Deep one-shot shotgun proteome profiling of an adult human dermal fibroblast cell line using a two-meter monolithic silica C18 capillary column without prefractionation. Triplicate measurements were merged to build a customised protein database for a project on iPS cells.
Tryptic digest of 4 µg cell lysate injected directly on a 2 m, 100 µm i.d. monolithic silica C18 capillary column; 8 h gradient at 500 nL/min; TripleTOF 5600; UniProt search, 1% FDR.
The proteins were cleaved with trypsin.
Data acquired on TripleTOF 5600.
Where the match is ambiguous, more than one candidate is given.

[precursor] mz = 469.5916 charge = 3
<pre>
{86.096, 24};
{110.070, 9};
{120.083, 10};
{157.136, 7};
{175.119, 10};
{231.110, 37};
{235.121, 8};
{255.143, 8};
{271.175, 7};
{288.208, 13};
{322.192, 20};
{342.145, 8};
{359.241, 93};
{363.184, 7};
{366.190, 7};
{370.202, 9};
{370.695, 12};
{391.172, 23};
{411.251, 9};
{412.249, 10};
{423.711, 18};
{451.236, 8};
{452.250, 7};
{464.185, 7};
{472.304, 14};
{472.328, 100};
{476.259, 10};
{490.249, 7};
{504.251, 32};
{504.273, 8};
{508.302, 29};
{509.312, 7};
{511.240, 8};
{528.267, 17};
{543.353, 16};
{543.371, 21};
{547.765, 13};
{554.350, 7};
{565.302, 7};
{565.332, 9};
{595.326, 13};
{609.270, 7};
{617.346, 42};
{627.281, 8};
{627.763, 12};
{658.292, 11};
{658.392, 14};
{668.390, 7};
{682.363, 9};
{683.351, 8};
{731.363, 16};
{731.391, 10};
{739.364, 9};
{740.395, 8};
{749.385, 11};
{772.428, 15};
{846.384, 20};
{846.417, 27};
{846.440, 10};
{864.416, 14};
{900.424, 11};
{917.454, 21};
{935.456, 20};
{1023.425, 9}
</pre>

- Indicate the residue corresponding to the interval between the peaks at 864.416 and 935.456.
  The step is 71.040; alanine (A) has residue mass 71.037 and matches it.

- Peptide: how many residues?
  Peptide length = 13 residues.

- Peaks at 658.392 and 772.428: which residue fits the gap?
  Spacing 114.036 -> asparagine (N), residue mass 114.043.

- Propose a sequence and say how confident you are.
  EAAHLLNDALAIR
Confidence: almost certain, 99%

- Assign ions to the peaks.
  472.328 (y4), 359.241 (y3), 617.346 (b6-H2O), 504.251 (b5-H2O), 846.417 (b8-H2O), 86.096 (immonium L/I), 391.172 (b4-H2O), 917.454 (b9-H2O), 935.456 (b9), 423.711 (b8-H2O^2), 543.353 (y5), 772.428 (y7), 864.416 (b8), 658.392 (y6), 288.208 (y2), 749.385 (b7), 175.119 (y1), 731.391 (b7-H2O), 110.070 (immonium H), 271.175 (y2-NH3), 366.190 (b7-H2O^2)

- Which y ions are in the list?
  y1, y2, y3, y4, y5, y6 and y7.